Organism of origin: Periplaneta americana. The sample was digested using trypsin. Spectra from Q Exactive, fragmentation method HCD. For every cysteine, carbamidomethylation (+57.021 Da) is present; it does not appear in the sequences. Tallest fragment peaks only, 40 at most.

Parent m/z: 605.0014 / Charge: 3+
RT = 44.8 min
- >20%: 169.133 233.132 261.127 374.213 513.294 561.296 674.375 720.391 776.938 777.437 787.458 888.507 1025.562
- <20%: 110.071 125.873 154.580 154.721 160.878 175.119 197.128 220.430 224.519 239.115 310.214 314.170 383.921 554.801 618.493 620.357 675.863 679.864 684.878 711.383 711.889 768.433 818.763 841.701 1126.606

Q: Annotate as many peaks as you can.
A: 175.12 = y1 +R | 561.30 = y5 | 674.38 = y6 +L | 787.46 = y7 +L | 888.51 = y8 +T | 1025.56 = y9 +H | 513.29 = y9^2 | 1126.61 = y10 +T | 620.36 = y11^2 +L | 684.88 = y12^2 +E | 720.39 = y13^2 +A | 776.94 = y14^2 +L | 261.13 = b2 +M[+15.9949]L | 374.21 = b3 +L | 554.80 = y10-H2O^2 | 675.86 = y12-H2O^2 | 711.38 = y13-H2O^2 | 711.89 = y13-NH3^2 | 768.43 = y14-NH3^2 | 197.13 = b2-CH4SO | 310.21 = b3-CH4SO | 233.13 = a2 | 239.12 = internal TH | 314.17 = internal LAE | 110.07 = immonium H | 777.44 = y14^2+i

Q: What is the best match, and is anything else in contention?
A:
- M[+15.9949]LLAELTHTLLSLGER, 0.99

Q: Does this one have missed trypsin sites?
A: No site was missed.

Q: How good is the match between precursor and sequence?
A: The error is +0.5 ppm, given a calculated m/z of 605.0011.

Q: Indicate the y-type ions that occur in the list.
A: y1, y5, y6, y7, y8, y9, y10, y11, y12, y13 and y14.